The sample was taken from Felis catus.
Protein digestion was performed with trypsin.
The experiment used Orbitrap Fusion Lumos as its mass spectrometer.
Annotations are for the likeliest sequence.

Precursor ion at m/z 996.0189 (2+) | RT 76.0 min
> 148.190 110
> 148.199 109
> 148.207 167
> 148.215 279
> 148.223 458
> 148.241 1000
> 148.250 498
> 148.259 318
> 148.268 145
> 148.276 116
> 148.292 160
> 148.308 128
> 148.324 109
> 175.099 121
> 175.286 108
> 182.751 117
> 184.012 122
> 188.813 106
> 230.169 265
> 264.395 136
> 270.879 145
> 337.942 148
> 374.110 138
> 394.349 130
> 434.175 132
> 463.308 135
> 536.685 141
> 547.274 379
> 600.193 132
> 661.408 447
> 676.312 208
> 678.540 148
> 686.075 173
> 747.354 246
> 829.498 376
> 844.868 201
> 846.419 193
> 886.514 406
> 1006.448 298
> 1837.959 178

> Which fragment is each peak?
230.169 -> tag ion | 463.308 -> y2 | 547.274 -> b3 | 661.408 -> y4 | 676.312 -> b4 | 747.354 -> b5 | 829.498 -> y6 | 846.419 -> b6 | 886.514 -> y7 | 1006.448 -> b7

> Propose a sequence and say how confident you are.
  (tmt)-MADEAVC(cam)VGPAPTSK(tmt) (almost certain)